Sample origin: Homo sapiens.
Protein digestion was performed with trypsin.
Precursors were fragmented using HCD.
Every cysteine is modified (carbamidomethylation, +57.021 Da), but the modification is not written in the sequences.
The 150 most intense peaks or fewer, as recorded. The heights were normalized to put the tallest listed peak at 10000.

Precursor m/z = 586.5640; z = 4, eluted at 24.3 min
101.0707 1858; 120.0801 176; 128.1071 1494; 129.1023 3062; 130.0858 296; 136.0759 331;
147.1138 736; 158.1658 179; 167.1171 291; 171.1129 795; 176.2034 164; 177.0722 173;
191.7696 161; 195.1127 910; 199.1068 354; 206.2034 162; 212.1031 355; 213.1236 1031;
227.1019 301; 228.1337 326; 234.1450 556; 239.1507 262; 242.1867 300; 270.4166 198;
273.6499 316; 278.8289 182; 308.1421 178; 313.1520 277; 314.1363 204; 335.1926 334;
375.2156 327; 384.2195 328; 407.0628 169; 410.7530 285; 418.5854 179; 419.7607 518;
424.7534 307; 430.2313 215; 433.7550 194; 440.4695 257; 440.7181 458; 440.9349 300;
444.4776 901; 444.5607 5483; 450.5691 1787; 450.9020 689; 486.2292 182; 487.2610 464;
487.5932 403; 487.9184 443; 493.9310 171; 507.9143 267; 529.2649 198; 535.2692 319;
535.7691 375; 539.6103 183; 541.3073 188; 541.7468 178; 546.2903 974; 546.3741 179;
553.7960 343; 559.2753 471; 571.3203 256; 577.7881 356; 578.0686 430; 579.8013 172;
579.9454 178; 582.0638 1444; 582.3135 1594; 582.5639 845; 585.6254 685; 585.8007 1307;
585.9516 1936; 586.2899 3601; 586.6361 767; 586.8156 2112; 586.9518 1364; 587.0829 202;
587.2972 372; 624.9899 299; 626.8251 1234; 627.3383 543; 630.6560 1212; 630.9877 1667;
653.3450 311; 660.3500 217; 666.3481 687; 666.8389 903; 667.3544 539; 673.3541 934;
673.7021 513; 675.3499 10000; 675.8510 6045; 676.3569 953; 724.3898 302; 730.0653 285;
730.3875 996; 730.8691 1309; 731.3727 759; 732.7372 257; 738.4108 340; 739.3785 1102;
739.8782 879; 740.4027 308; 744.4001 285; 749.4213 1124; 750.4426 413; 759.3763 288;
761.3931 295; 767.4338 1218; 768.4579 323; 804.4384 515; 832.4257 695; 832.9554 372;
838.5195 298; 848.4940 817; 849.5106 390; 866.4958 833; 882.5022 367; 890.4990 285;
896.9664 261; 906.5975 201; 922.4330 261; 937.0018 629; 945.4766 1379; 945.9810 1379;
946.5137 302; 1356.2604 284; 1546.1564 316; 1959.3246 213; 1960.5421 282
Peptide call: [Acetyl]-LGIKPESVQPHRPTTNPNTSK
Probability correct: 0.99
Modifications: acetylation on the N-terminus; Elemental formula: C101H167N31O33; Monoisotopic mass: 2342.2343 Da; Mass error: -3.1 ppm; Cleavages seen: 15 of 20; Order not fixed by the main ion series: H11-T14, T15-N16, P17-N18
Ion assignments:
101.0707,Q immonium
128.1071,a1
129.1023,y1-H2O
130.0858,y1-NH3
147.1138,y1
171.1129,internal-GI
195.1127,b2-H2O
199.1068,internal-PT
212.1031,internal-NP
213.1236,b2
227.1019,internal-PE
228.1337,internal-VQ
234.1450,y2
242.1867,internal-IK
273.6499,y5²⁺
313.1520,internal-TNP
314.1363,internal-PES
335.1926,y3
375.2156,b7-H2O²⁺
384.2195,b7²⁺
424.7534,b8-H2O²⁺
433.7550,b8²⁺
450.5691,y12³⁺
450.9020,y12³⁺ iso1
529.2649,y5-NH3
546.2903,y5
582.0638,precursor-H2O⁴⁺
582.3135,precursor-NH3⁴⁺
582.5639,precursor-NH3⁴⁺ iso1
626.8251,y11²⁺
630.6560,y17³⁺
630.9877,y17³⁺ iso1
666.3481,y12-H2O²⁺
666.8389,y12-NH3²⁺
673.3541,y18³⁺
675.3499,y12²⁺
675.8510,y12²⁺ iso1
676.3569,y12²⁺ iso2
730.0653,y20³⁺
730.3875,y13-H2O²⁺
730.8691,y13-NH3²⁺
731.3727,y13-NH3²⁺ iso1
739.3785,y13²⁺
739.8782,y13²⁺ iso1
749.4213,b7-H2O
761.3931,y7
767.4338,b7
832.4257,y15²⁺
848.4940,b8-H2O
866.4958,b8
896.9664,y16²⁺
945.4766,y17²⁺
945.9810,y17²⁺ iso1